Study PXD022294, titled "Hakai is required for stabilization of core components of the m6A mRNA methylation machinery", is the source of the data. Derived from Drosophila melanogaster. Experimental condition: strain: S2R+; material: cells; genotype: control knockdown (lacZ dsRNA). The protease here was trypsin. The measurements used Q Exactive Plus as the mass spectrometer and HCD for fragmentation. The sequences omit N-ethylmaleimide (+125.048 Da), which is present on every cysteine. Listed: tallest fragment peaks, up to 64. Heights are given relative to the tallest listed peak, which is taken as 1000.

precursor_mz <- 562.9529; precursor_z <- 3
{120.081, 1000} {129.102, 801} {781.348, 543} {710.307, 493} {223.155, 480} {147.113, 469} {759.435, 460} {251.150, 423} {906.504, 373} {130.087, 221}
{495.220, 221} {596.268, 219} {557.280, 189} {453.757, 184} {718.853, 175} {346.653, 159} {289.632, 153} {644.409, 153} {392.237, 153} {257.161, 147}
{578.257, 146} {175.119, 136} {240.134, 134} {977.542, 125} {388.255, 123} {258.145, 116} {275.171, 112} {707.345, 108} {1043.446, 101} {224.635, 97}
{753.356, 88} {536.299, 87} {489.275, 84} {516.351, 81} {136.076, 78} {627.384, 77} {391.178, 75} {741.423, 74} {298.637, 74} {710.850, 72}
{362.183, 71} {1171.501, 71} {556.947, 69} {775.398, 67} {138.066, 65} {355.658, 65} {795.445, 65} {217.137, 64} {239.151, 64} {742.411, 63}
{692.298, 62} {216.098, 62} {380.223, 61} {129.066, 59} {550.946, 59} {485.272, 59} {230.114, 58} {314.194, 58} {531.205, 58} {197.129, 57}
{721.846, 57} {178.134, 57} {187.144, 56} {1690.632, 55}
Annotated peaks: 147.11 is y1+; 275.17 is y2+; 388.26 is y3+; 516.35 is y4+; 644.41 is y5+; 759.44 is y6+; 380.22 is y6++; 906.50 is y7+; 453.76 is y7++; 977.54 is y8+; 489.28 is y8++; 718.85 is y12++; 775.40 is y13++; 251.15 is b2+; 495.22 is b4+; 596.27 is b5+; 298.64 is b5++; 710.31 is b6+; 355.66 is b6++; 781.35 is b7+; 391.18 is b7++; 1043.45 is b9+; 1171.50 is b10+; 129.10 is y1-H2O+; 130.09 is y1-NH3+; 257.16 is y2-H2O+; 258.15 is y2-NH3+; 627.38 is y5-NH3+; 314.19 is y5-NH3++; 741.42 is y6-H2O+; 742.41 is y6-NH3+; 362.18 is b3-H2O+; 578.26 is b5-H2O+; 289.63 is b5-H2O++; 692.30 is b6-H2O+; 346.65 is b6-H2O++; 223.16 is a2+; 753.36 is a7+; 556.95 is p-H2O+++; 557.28 is p-NH3+++; 216.10 is TN internal; 485.27 is DQKL internal; 120.08 is imm F
Suggested sequence: HIEDTNAFDQKLQK (very high)
Mods: none
Formula: C73H115N21O25
Calculated mass: 1685.8373 Da
Explained intensity: 84%
Bonds covered: 12 of 13
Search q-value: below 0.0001
Residues the ladder does not order: E3-D4